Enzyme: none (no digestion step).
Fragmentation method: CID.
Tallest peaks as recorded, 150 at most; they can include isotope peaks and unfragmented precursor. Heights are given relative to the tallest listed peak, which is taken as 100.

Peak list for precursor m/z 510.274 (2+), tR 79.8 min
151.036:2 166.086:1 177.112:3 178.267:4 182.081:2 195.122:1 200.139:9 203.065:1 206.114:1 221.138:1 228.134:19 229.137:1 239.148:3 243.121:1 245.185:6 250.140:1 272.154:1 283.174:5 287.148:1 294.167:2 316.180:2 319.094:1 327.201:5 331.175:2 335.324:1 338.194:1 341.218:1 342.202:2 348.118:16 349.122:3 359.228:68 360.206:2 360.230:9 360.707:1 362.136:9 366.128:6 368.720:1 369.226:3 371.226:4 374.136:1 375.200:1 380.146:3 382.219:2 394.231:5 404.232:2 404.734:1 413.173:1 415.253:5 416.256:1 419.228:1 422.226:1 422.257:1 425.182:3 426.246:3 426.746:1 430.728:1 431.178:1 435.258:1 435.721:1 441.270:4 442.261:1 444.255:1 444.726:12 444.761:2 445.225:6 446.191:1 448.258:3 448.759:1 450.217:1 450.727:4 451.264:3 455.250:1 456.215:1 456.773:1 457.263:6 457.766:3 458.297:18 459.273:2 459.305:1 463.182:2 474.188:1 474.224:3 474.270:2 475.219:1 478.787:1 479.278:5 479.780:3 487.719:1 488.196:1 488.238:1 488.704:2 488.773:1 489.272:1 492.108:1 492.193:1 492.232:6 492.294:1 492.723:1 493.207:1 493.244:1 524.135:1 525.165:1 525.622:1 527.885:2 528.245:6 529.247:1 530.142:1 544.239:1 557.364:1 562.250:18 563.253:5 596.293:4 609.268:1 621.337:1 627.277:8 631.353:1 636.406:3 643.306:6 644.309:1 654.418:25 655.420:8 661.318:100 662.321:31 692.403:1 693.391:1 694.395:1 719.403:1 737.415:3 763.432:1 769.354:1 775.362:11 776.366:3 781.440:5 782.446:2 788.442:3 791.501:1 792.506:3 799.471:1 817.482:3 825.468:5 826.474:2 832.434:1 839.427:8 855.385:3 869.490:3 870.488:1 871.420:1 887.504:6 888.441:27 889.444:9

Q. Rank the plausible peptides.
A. DSYPVVNLI [99%]

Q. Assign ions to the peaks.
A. 245.185 (y_2) | 359.228 (y_3) | 458.297 (y_4) | 557.364 (y_5) | 654.418 (y_6) | 817.482 (y_7) | 203.065 (b_2) | 366.128 (b_3) | 463.182 (b_4) | 562.250 (b_5) | 661.318 (b_6) | 775.362 (b_7) | 888.441 (b_8) | 341.218 (y_3-H2O) | 342.202 (y_3-NH3) | 441.270 (y_4-NH3) | 348.118 (b_3-H2O) | 544.239 (b_5-H2O) | 643.306 (b_6-H2O) | 871.420 (b_8-NH3) | 200.139 (int(NL-CO)) | 228.134 (int(NL)) | 327.201 (int(VNL)) | 229.137 (int(NL) M+1) | 349.122 (b_3-H2O M+1) | 360.230 (y_3 M+1) | 563.253 (b_5 M+1) | 644.309 (b_6-H2O M+1) | 655.420 (y_6 M+1) | 662.321 (b_6 M+1) | 776.366 (b_7 M+1) | 889.444 (b_8 M+1)

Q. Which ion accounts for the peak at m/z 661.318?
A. Identity of m/z 661.318: b_6 - the first 6 residues (DSYPVV), charge 1+.

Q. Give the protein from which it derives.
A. NADPH-dependent diflavin oxidoreductase 1 (NDOR1, Q9UHB4), residues 41 to 49.

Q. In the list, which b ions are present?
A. b2, b3, b4, b5, b6, b7 and b8.